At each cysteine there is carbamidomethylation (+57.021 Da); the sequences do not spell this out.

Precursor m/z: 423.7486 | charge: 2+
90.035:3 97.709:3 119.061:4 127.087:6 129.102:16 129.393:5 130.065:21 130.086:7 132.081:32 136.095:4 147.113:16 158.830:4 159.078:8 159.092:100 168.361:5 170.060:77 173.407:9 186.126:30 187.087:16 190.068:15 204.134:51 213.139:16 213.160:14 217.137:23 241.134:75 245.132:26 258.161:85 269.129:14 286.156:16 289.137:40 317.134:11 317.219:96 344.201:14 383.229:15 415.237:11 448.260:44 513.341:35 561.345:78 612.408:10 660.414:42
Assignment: WVIMLGK (0.99)
Modifications: none; Chemical formula: C41H67N9O8S; Share of listed intensity explained: 61%; Bond coverage: 6 of 6; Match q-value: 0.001; Protein: Uncharacterized protein (FEAC_20380, A0A0D8FSQ8); Neutral mass: 845.483 Da; Residues whose order the peaks leave open: none
Matched peaks: 159.09 immonium W; 317.22 y3; 258.16 a2; 561.35 y5; 204.13 y2; 448.26 y4; 660.41 y6; 186.13 y2-18; 245.13 int(IM); 217.14 int(IM-28); 147.11 y1; 286.16 b2; 129.10 y1-18; 213.16 int(VI); 344.20 int(VIM); 415.24 parent-17^2; 130.09 y1-17

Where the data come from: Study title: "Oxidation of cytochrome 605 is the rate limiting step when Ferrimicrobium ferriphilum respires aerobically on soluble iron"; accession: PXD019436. Taxonomy: Ferrimicrobium acidiphilum DSM 19497. The sample: strain: DSM 19497; material: cells. Cleaved with trypsin. Instrument and fragmentation method: Orbitrap Fusion, HCD.